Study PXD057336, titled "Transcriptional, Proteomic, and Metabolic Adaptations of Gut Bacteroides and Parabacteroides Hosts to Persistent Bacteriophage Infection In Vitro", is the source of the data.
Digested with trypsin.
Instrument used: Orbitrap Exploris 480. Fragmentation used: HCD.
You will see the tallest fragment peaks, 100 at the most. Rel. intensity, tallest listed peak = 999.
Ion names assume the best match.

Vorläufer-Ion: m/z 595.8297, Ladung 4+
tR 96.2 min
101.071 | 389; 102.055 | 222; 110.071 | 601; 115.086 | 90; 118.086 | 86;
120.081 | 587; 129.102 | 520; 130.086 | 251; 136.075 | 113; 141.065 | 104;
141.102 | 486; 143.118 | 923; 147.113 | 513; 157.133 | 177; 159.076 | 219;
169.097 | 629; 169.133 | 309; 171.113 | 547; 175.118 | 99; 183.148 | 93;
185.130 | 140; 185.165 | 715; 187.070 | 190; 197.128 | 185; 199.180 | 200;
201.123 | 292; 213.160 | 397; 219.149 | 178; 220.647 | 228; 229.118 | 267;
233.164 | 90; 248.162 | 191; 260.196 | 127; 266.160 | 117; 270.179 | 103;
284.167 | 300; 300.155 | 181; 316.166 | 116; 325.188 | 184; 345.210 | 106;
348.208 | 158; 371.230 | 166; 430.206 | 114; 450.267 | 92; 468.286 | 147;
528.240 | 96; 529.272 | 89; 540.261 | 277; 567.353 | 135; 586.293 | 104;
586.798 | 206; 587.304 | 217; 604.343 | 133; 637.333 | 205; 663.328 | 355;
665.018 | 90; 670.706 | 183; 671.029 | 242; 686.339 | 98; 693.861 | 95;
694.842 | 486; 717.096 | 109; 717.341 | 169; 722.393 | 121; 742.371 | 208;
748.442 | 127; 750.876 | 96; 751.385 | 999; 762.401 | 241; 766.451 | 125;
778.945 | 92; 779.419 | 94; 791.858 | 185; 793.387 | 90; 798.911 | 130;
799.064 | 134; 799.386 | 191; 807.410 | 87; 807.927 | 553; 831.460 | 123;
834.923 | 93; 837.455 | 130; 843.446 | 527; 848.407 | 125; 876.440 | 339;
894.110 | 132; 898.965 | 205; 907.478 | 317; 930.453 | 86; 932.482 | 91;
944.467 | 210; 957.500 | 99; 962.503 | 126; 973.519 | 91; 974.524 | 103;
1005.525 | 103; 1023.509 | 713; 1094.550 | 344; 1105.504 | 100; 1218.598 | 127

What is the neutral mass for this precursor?
In daltons, 2379.290, from (m/z − 1.00728) × 4.

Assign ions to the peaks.
147.11: y1
284.17: y2
586.80: y9 2+
637.33: y10 2+
694.84: y11 2+
751.39: y12 2+
807.93: y13 2+
843.45: y14 2+
907.48: y15 2+
1005.53: y17 2+
670.71: y17 3+
213.16: b2
270.18: b3
371.23: b4
468.29: b5
567.35: b6
766.45: b8
129.10: y1-H2O
130.09: y1-NH3
266.16: y2-H2O
686.34: y11-NH3 2+
742.37: y12-H2O 2+
798.91: y13-H2O 2+
834.92: y14-NH3 2+
898.97: y15-NH3 2+
450.27: b5-H2O
748.44: b8-H2O
185.17: a2
325.19: int. PVQ
101.07: immonium Q
102.06: immonium E
110.07: immonium H
120.08: immonium F
587.30: y9 2+ iso1

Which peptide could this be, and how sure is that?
{"VLGTPVQAIIDTEDREIFVHK": "99%"}

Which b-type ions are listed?
b2, b3, b4, b5, b6 and b8.